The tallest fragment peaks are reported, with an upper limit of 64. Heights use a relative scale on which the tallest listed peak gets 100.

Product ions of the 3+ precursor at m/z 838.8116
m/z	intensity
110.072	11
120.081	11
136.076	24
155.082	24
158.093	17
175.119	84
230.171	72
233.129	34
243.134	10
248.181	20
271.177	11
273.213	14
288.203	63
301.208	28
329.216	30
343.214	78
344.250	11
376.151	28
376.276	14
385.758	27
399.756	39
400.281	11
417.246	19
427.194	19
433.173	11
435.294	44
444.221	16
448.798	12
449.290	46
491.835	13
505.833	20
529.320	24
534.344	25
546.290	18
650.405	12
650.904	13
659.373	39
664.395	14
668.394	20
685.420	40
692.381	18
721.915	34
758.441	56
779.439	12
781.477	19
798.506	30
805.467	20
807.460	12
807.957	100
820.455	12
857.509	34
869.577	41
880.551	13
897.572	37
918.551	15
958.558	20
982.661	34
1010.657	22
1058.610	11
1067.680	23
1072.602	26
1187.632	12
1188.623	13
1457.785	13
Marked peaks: 136.076 -> imm. Y | 155.082 -> GP internal | 158.093 -> y1-NH3 | 175.119 -> y1 | 230.171 -> intact tag | 243.134 -> EL internal | 271.177 -> y2-NH3 | 288.203 -> y2 | 343.214 -> b4++ | 376.151 -> PYD internal | 399.756 -> b5++ | 417.246 -> y3 | 433.173 -> GPYD internal | 449.290 -> b6++ | 505.833 -> b7++ | 534.344 -> b8++ | 546.290 -> y4 | 659.373 -> y5 | 664.395 -> b10++ | 668.394 -> b4-NH3 | 685.420 -> b4 | 721.915 -> b11++ | 758.441 -> y6 | 781.477 -> b5-NH3 | 798.506 -> b5 | 820.455 -> b13-H2O++ | 857.509 -> y7 | 869.577 -> a6 | 880.551 -> b6-NH3 | 897.572 -> b6 | 958.558 -> y8 | 982.661 -> a7 | 1010.657 -> b7 | 1067.680 -> b8 | 1072.602 -> y9 | 1187.632 -> y10
Putative peptide: (+229.16)-RLGELVLGPYDNTVVLEELR [high, 99%]
PTMs: a TMT 6/10/11-plex tag on the N-terminus | Chemical formula: C110[13C]4H189N28[15N]O34 | Monoisotopic mass: 2513.4056 Da | Precursor error: +2.9 ppm | Share of listed intensity explained: 66% | Bond coverage: 15 of 19 | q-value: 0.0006 | Protein match: Collagen alpha-1(XII) chain (Col12a1, Q60847) | Protein positions: 1129-1148 | Protein's organism: Mus musculus | Neutral mass: 2513.413 Da | Residues the ladder does not order: R1-E4, P9-Y10

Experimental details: The material is from Mus musculus. The protease used was trypsin. The fragmentation method was HCD, and the measurements were made on Q Exactive.